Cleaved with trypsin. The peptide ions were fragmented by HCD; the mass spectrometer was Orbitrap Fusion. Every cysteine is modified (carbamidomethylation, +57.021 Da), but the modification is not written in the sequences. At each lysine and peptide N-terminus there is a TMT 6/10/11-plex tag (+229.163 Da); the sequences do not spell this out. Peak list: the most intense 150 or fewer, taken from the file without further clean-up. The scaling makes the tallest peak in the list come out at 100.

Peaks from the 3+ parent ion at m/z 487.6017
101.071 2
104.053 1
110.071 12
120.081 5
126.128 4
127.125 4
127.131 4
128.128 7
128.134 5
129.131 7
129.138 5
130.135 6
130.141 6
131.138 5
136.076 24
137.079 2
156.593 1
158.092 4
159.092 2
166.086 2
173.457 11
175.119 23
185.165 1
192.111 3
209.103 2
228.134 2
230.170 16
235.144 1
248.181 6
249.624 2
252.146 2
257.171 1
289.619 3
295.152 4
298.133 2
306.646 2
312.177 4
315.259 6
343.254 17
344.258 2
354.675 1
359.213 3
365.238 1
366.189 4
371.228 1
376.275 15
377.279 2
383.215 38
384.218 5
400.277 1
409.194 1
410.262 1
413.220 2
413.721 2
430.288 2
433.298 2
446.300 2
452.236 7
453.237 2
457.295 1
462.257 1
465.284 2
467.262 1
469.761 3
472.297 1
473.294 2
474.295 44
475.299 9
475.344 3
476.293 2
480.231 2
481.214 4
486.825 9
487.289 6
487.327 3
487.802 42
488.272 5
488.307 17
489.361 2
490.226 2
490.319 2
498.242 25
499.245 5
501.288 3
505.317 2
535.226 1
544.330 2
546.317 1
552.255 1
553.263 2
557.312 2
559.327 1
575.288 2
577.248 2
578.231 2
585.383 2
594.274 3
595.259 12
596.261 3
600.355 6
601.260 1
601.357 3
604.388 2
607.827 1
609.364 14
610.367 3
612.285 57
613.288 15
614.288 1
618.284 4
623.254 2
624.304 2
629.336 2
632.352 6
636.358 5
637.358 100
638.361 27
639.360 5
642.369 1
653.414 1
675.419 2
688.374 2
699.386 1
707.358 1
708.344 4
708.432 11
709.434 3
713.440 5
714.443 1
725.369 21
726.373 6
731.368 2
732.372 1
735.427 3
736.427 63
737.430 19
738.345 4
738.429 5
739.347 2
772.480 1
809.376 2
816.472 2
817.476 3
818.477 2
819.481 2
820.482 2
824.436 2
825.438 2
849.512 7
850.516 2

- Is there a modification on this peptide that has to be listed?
  Yes. Modification(s): deamidation on N7.

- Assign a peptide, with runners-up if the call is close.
  LMYVINN(deam)AHR
Confidence: very strong

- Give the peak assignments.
    104.053 Imm-M
  110.071 Imm-H
  126.128 reporter
  127.125 reporter
  127.131 reporter
  128.128 reporter
  128.134 reporter
  129.131 reporter
  129.138 reporter
  130.135 reporter
  130.141 reporter
  131.138 reporter
  136.076 Imm-Y
  137.079 Imm-Y isotope
  156.593 y2++
  158.092 y1-NH3
  175.119 y1
  192.111 y3++
  209.103 internal AH
  228.134 internal IN
  230.170 intact tag
  249.624 y4++
  295.152 y2-NH3
  298.133 y5-NH3++
  306.646 y5++
  312.177 y2
  315.259 a1
  343.254 b1
  344.258 b1 isotope
  354.675 y6-NH3++
  366.189 y3-NH3
  383.215 y3
  384.218 y3 isotope
  446.300 a2
  474.295 b2
  475.299 b2 isotope
  480.231 y4-H2O
  481.214 y4-NH3
  498.242 y4
  499.245 y4 isotope
  595.259 y5-NH3
  596.261 y5-NH3 isotope
  609.364 a3
  610.367 a3 isotope
  612.285 y5
  613.288 y5 isotope
  614.288 y5 2nd isotope
  637.358 b3
  638.361 b3 isotope
  639.360 b3 2nd isotope
  708.344 y6-NH3
  708.432 a4
  709.434 a4 isotope
  725.369 y6
  726.373 y6 isotope
  736.427 b4
  737.430 b4 isotope
  738.429 b4 2nd isotope
  824.436 y7
  825.438 y7 isotope
  849.512 b5
  850.516 b5 isotope

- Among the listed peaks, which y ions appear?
  y1, y2, y3, y4, y5, y6 and y7.